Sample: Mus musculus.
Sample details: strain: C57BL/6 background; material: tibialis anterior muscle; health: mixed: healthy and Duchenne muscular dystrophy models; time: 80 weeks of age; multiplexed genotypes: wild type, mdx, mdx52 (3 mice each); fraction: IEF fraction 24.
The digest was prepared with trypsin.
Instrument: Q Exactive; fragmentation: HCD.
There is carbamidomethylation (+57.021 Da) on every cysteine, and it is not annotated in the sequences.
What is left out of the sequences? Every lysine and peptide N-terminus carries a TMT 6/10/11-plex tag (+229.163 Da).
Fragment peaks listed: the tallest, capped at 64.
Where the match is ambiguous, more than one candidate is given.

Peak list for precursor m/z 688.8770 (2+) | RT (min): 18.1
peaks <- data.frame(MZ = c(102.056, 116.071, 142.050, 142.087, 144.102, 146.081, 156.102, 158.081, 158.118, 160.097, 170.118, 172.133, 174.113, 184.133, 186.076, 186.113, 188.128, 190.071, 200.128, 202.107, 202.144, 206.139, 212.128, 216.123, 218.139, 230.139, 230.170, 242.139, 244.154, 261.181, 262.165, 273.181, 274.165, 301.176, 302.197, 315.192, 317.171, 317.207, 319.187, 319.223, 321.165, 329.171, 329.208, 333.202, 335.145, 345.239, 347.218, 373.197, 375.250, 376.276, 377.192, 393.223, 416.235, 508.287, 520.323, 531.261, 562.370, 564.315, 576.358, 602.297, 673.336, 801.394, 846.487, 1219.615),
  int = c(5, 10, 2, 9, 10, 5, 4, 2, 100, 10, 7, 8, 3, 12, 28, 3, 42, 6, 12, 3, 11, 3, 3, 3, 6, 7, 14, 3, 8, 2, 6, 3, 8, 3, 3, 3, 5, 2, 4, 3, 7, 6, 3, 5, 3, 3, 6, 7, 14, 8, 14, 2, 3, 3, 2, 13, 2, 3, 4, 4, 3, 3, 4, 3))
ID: GEDAAQAEK (highly likely, 90%)
Mods: only the fixed ones
Chemical formula: C52[13C]8H99N13[15N]2O21
Calculated mass: 1375.7349 Da
Precursor error: +3.3 ppm
Share of listed intensity explained: 12%
Source protein: Caveolae-associated protein 2 (Cavin2, Q63918)
Residues: 2-10
Precursor neutral mass: 1375.739 Da
Labelled peaks:
102.056 → imm(E)
230.170 → cleaved tag
376.276 → y1
416.235 → b2
531.261 → b3
576.358 → y3
602.297 → b4
673.336 → b5
801.394 → b6
846.487 → y6